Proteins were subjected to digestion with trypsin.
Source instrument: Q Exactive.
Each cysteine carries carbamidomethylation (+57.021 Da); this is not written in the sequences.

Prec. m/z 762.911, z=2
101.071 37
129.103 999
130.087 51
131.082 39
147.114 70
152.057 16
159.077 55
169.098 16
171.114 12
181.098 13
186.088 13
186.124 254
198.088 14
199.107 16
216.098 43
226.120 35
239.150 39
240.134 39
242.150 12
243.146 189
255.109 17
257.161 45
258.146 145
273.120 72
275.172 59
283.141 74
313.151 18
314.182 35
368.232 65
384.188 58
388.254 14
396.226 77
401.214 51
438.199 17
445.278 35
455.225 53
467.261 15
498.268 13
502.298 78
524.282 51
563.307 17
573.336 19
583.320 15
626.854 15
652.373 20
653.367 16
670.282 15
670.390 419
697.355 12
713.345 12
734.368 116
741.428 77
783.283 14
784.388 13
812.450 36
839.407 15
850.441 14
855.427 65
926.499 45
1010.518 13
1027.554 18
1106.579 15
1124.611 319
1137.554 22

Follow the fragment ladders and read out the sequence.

Neutral precursor mass: 1523.807 Da, from m/z 762.911 at charge 2+.

y ladder, read from the C-terminal end, beginning with water plus a proton (19.018):
y1 147.114: +128.096 = K
y2 275.172: +128.058 = Q
y3 388.254: +113.082 = L/I
y4 445.278: +57.024 = G
y5 502.298: +57.020 = G
y6 573.336: +71.038 = A
y7 670.390: +97.054 = P
y8 741.428: +71.038 = A
y10 926.499: +185.071 = maybe A + N, or G + Q; order not shown
y11 1027.554: +101.055 = T
y12 1124.611: +97.057 = P
Mass difference, last y ion to MH+: 400.20 = a stretch of undetermined residues

Here is the b series, read from the N-terminus and starting from a proton (1.007):
b2 159.077: +158.070 = maybe A + S, or G + T; order not shown
b3 216.098: +57.021 = G
b4 273.120: +57.022 = G
b5 401.214: +128.094 = K
b6 498.268: +97.054 = P
b? 784.388: +286.120 = a stretch of undetermined residues
b? 855.427: +71.039 = A
b? 1137.554: +282.127 = a stretch of undetermined residues
Step from the final b ion to the whole peptide (MH+ - H2O): 369.25 = a stretch of undetermined residues

Reading, N- to C-terminus: {158.070}GGKPT{185.071}APAGGLQK (unresolved stretches are given as masses). Read L as L or I.

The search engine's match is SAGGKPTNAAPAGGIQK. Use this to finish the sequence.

158.070 = SA (calculated 158.069)
185.071 = NA (calculated 185.080)
Whole peptide: calculated 1523.806 Da, measured 1523.807.

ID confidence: 99%
Peak annotations:
  101.07 imm Q
  129.10 y1-H2O
  130.09 y1-NH3
  131.08 a2
  147.11 y1
  159.08 b2
  169.10 AP internal
  171.11 GI internal
  181.10 PT-H2O internal
  186.09 NA internal
  186.12 GK internal
  198.09 b3-H2O
  199.11 PT internal
  216.10 b3
  226.12 PAG internal
  240.13 AAP internal
  242.15 IQ internal
  243.15 GGK internal
  255.11 b4-H2O
  257.16 y2-H2O
  258.15 y2-NH3
  273.12 b4
  275.17 y2
  283.14 PAGG internal
  313.15 PTN internal
  314.18 AGGK internal
  384.19 b5-NH3
  388.25 y3
  396.23 PAGGI internal
  401.21 b5
  445.28 y4
  455.23 PTNAA internal
  498.27 b6
  502.30 y5
  524.28 PAGGIQ internal
  573.34 y6
  626.85 y13++
  653.37 y7-NH3
  670.39 y7
  741.43 y8
  784.39 b9
  855.43 b10
  926.50 y10
  1010.52 y11-NH3
  1027.55 y11
  1106.58 y12-H2O
  1124.61 y12
  1137.55 b14